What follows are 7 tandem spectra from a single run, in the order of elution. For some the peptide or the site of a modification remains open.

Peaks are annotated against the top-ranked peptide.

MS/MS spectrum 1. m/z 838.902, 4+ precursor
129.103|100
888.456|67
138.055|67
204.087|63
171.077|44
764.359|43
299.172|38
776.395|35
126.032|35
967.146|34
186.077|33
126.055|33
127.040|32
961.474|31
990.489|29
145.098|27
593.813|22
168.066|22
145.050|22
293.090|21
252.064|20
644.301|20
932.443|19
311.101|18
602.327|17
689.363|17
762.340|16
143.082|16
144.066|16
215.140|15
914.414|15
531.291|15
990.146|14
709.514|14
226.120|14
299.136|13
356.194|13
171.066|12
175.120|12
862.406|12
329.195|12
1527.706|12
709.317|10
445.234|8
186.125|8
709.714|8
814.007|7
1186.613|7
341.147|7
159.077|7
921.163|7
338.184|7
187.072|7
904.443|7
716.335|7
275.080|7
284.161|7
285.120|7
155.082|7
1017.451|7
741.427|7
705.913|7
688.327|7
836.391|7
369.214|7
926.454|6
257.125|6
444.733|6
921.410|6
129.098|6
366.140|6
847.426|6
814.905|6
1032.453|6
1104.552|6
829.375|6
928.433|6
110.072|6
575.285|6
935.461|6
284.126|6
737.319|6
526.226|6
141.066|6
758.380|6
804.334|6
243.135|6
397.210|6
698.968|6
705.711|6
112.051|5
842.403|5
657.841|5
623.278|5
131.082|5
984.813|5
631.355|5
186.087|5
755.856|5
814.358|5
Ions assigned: 129.10 y1-H2O | 131.08 a2 | 141.07 b2-H2O | 159.08 b2 | 356.19 b4-H3PO4 | 531.29 y5 | 602.33 y6 | 689.36 y7 | 758.38 y8-H2O | 776.40 y8 | 847.43 y9 | 904.44 y10 | 961.47 y11
Possible peptides:
#1 SAKS[Phospho]PPSRNGGAAYRPPVASTGGGSGGASSAGAQQK isolated at M+1: 50%
#2 S[Phospho]AKSPPSRNGGAAYRPPVASTGGGSGGASSAGAQQK isolated at M+1: 20%
#3 none of these: 30%
The doubt is over which residue is modified.

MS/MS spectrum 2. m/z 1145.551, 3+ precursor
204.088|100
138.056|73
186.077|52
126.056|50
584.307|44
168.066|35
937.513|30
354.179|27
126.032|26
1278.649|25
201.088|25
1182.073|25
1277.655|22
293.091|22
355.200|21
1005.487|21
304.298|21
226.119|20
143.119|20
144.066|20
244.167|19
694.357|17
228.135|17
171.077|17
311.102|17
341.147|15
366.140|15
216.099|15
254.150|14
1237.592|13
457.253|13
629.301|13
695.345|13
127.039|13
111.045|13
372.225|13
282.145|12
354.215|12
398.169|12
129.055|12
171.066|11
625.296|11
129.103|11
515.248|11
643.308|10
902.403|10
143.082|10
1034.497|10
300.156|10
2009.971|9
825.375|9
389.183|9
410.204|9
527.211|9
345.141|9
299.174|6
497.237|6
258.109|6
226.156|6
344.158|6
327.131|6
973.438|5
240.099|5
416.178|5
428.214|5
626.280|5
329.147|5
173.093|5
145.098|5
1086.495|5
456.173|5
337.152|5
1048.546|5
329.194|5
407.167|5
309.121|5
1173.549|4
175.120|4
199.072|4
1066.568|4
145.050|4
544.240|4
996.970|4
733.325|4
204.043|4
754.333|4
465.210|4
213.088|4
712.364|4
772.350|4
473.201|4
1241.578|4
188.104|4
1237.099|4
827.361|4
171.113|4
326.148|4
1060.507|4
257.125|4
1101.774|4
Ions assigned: 129.10 y1-H2O | 173.09 a2 | 201.09 b2 | 226.16 y2-H2O | 244.17 y2 | 282.15 b3-H2O | 299.17 internal AVQ | 300.16 b3 | 326.15 internal QSQ-H2O | 327.13 internal SQE-H2O | 329.15 internal QEA | 341.15 internal QPD | 344.16 internal QSQ | 345.14 internal SQE | 354.18 internal QPQ | 354.22 y3-H2O | 355.20 y3-NH3 | 372.23 y3 | 389.18 internal QPY | 410.20 b4-H2O | 416.18 internal SQEA | 428.21 b4 | 473.20 internal QSQE | 497.24 b5-H2O | 515.25 b5 | 584.31 y5 | 625.30 b6-H2O | 626.28 b6-NH3 | 643.31 b6 | 694.36 y6-H2O | 695.35 y6-NH3 | 712.36 y6 | 754.33 b7-H2O | 772.35 b7 | 825.38 b8-H2O | 937.51 y8 | 996.97 y17-NH3^2 | 1005.49 y17^2 | 1048.55 y9-H2O | 1060.51 y18-H2O^2 | 1066.57 y9 | 1173.55 y20-NH3^2 | 1182.07 y20^2 | 1237.10 y21-H2O^2 | 1237.59 y21-NH3^2 | 1278.65 y11 | 2009.97 y17
Possible peptides:
#1 EAVQSQEAVQPQQPYQSQQPDQ[Deamidated]PKQPDQPK isolated at M+2: 45%
#2 EAVQSQEAVQPQQPYQ[Deamidated]SQQPDQPKQPDQPK isolated at M+2: 15%
#3 EAVQSQEAVQPQQPYQSQ[Deamidated]QPDQPKQPDQPK isolated at M+2: 15%
#4 EAVQSQEAVQPQQPYQSQQ[Deamidated]PDQPKQPDQPK isolated at M+2: 15%

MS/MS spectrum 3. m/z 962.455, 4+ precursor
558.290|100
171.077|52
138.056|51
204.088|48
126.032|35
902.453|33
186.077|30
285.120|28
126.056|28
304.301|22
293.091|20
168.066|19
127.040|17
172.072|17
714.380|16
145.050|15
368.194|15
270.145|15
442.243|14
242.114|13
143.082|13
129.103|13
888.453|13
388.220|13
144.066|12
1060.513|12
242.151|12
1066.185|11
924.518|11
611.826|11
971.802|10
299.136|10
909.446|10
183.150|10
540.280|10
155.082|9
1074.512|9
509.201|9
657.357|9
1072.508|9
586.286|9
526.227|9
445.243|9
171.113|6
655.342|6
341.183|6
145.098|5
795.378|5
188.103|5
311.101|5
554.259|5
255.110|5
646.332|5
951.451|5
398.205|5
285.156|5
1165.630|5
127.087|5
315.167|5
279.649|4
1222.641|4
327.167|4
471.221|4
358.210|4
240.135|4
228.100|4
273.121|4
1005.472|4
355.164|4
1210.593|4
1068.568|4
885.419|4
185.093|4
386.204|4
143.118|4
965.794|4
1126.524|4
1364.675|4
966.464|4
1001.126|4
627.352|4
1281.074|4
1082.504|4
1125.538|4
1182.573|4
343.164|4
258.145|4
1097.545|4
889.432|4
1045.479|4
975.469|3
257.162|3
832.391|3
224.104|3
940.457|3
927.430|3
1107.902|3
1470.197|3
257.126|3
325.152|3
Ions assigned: none
Possible peptides: unidentified

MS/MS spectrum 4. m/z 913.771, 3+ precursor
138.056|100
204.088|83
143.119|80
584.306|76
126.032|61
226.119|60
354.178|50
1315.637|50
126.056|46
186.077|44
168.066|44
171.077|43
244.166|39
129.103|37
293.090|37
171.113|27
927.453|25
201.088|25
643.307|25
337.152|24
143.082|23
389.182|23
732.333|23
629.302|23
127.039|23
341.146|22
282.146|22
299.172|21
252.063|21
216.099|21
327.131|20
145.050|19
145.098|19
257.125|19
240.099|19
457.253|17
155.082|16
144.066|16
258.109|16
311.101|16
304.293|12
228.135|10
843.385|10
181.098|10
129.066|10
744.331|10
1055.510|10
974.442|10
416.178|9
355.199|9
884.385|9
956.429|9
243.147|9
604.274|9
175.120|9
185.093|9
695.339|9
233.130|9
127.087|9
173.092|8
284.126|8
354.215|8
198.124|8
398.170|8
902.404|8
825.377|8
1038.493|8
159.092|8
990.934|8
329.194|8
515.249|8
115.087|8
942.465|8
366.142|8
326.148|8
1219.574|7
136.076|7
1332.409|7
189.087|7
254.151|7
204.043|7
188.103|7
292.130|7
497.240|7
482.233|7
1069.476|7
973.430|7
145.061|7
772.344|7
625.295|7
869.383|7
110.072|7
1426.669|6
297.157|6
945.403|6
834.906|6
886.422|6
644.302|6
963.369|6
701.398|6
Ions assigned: 129.10 y1-H2O | 136.08 Y immonium | 173.09 a2 | 201.09 b2 | 244.17 y2 | 282.15 b3-H2O | 299.17 internal AVQ | 341.15 internal QPD | 354.18 internal QPQ | 354.22 y3-H2O | 355.20 y3-NH3 | 389.18 internal QPY | 416.18 internal SQEA | 497.24 b5-H2O | 515.25 b5 | 584.31 y5 | 604.27 internal PYQSQ | 625.30 b6-H2O | 643.31 b6 | 695.34 y6-NH3 | 732.33 internal PYQSQQ | 772.34 b7 | 825.38 b8-H2O | 834.91 y14^2 | 843.39 b8 | 927.45 y8 | 942.47 b9 | 1038.49 y9-NH3 | 1055.51 y9 | 1315.64 y11 | 1426.67 y12-NH3
Possible peptides:
#1 EAVQSQEAVQPQQPYQSQQPDQPK isolated at M+1: 90%
#2 EAVQSQEAVQ[Deamidated]PQQPYQSQQPDQPK: 10%
Deamidation and a 13C precursor both add about 1 Da.

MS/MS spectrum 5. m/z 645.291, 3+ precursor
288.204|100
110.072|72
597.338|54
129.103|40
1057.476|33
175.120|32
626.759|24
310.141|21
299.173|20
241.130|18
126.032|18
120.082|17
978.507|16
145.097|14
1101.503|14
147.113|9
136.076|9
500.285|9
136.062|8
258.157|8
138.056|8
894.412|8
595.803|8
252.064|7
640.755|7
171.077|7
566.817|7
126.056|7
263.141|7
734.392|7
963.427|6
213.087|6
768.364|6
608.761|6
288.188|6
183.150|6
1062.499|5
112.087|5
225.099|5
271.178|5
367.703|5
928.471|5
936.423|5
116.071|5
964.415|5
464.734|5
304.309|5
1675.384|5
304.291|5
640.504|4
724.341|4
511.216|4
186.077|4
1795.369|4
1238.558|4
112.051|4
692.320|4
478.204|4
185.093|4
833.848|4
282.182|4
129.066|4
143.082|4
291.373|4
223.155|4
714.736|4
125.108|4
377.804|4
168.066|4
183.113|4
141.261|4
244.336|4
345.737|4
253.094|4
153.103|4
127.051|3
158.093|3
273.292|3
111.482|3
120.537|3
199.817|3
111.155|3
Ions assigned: 110.07 H immonium | 112.09 R-NH3 immonium | 120.08 F immonium | 158.09 y1-NH3 | 175.12 y1 | 185.09 internal PD-CO | 213.09 internal PD | 225.10 internal DH-CO | 241.13 b2-NH3 | 253.09 internal DH | 258.16 b2 | 263.14 b5-H3PO4^2 | 271.18 y2-NH3 | 288.20 y2 | 299.17 y5^2 | 310.14 internal PPD | 367.70 y6^2 | 500.29 y4 | 597.34 y5 | 734.39 y6 | 768.36 b7-H3PO4 | 1101.50 b10-H3PO4 | 1238.56 b11-H3PO4
Possible peptides:
#1 TRPTS[Phospho]QDFADHPPDLR isolated at M+1: 55%
#2 TRPT[Phospho]SQDFADHPPDLR isolated at M+1: 45%
The doubt is over which residue is modified.
Protein match: Tight junction protein ZO-1-like (A0A913X555)
Position in protein: 1256-1271
Taxon: Exaiptasia diaphana

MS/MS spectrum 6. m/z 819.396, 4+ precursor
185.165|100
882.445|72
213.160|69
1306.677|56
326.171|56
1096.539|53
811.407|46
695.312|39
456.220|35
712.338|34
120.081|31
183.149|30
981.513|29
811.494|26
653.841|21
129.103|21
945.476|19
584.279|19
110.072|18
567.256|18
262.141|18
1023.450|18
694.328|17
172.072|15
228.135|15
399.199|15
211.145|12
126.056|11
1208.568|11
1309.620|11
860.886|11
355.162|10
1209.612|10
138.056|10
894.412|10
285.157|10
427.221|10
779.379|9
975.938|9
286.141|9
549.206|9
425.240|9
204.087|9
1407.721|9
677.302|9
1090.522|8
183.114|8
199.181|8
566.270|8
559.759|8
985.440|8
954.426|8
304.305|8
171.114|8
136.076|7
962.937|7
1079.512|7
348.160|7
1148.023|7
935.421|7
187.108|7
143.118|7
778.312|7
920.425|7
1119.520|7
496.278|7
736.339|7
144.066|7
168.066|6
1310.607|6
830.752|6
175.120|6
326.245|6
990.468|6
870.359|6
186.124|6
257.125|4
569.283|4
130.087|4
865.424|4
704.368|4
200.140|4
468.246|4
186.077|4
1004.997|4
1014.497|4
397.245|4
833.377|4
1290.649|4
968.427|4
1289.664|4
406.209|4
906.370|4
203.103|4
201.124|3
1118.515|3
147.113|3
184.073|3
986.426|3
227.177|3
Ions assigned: 110.07 H immonium | 120.08 F immonium | 129.10 y1-H2O | 130.09 y1-NH3 | 143.12 internal VA-CO | 147.11 y1 | 171.11 internal VA | 172.07 internal GN | 183.11 internal VT-H2O | 183.15 internal PI-CO | 185.17 a2 | 199.18 internal LL-CO | 200.14 internal LN-CO | 201.12 internal VT | 203.10 internal TT | 211.15 internal PI | 213.16 b2 | 227.18 internal LL | 228.14 internal LN | 257.13 internal QQ | 262.14 y2 | 286.14 internal DVA | 326.17 internal PID | 326.25 b3 | 348.16 y6-NH3^2 | 399.20 y3 | 406.21 y7^2 | 425.24 internal PIDV | 427.22 internal TPID | 456.22 y4 | 496.28 internal PIDVA | 566.27 y5-H2O | 567.26 y5-NH3 | 584.28 y5 | 653.84 y12^2 | 694.33 y6-H2O | 695.31 y6-NH3 | 704.37 y13^2 | 712.34 y6 | 811.41 y7 | 865.42 y8-NH3 | 882.45 y8 | 981.51 y9 | 990.47 b9 | 1079.51 y10-NH3 | 1090.52 a10 | 1096.54 y10 | 1118.52 b10 | 1306.68 y12 | 1407.72 y13
Possible peptides:
#1 VLLNNDGNQQVTTEDGFTPIDVAVQQGHDK with a sodium ion in place of a proton (+21.982 Da) (unlocalised): 90%

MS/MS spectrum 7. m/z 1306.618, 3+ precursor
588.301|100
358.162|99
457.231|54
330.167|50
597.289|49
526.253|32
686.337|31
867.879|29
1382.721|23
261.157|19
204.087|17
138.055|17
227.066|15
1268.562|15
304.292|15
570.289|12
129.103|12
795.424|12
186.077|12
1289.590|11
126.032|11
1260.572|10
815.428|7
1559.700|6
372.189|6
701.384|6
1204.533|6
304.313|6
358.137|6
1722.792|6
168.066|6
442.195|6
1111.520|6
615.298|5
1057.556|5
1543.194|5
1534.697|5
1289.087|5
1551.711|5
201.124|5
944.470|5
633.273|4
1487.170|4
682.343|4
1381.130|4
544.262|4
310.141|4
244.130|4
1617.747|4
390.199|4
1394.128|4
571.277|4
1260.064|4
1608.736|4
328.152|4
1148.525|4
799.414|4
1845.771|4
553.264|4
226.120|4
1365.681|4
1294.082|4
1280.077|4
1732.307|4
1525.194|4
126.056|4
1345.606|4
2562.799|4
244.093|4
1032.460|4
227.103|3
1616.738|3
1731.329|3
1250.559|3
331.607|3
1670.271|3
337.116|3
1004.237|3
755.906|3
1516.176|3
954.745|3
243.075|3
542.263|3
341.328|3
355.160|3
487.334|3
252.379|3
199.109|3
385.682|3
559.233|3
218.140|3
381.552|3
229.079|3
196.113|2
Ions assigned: 129.10 y1-H2O | 244.13 y2-NH3 | 261.16 y2 | 310.14 internal PTE-H2O | 328.15 internal PTE | 330.17 internal VTE | 355.16 internal QPE | 358.14 internal NEN | 372.19 y3-H2O | 390.20 y3 | 442.20 internal PTEN | 570.29 y5-H2O | 571.28 y5-NH3 | 588.30 y5 | 682.34 internal PEVLEN | 701.38 y6 | 815.43 y7 | 944.47 y8 | 1057.56 y9 | 1382.72 y12
Possible peptides:
#1 SDIVS[Phospho]AALANENIGPSDVTETNQQPEVLENIPTENK isolated at M+1: 40%
#2 S[Phospho]DIVSAALANENIGPSDVTETNQQPEVLENIPTENK isolated at M+1: 15%
#3 S[Phospho]DIVSAALANENIGPSDVTETN[Deamidated]QQPEVLENIPTENK: 15%
#4 SDIVSAALANENIGPS[Phospho]DVTETNQQPEVLENIPTENK isolated at M+1: 5%
#5 none of these: 25%

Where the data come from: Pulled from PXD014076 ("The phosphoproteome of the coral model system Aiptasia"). Derived from Exaiptasia diaphana. Sample details: material: whole anemones; extract: TiO2 phosphopeptide enrichment after high pH fractionation. Proteins were subjected to digestion with trypsin. Fragmentation type: HCD.